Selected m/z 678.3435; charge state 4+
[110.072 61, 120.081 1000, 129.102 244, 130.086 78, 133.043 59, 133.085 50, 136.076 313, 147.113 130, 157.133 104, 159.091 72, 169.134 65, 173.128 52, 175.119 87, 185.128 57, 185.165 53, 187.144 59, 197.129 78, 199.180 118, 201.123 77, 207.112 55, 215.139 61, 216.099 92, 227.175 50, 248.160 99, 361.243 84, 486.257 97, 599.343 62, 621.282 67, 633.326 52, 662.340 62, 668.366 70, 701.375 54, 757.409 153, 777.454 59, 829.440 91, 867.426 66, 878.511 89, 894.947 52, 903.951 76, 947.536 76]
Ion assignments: 120.081 -> immonium F; 129.102 -> y1-18; 130.086 -> y1-17; 133.043 -> immonium C(cam); 147.113 -> y1; 173.128 -> IS-28 internal; 187.144 -> LT-28 internal; 197.129 -> LT-18 internal; 199.180 -> LI-28 internal; 201.123 -> IS internal; 215.139 -> LT internal; 227.175 -> LI internal; 248.160 -> y2; 361.243 -> y3; 486.257 -> b4; 599.343 -> b5; 668.366 -> b6-18; 701.375 -> y11-17^2+; 757.409 -> b7; 894.947 -> y15-18^2+; 903.951 -> y15^2+; 947.536 -> y7
Putative IDs:
- KEDLISAFGTDDQTEIC(+57.02)K(+57.02)QILTK - unlikely, 30%

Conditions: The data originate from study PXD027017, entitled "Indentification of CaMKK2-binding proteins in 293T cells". The origin of the sample is Homo sapiens. The proteins underwent trypsin digestion. Instrument: Q Exactive, HCD.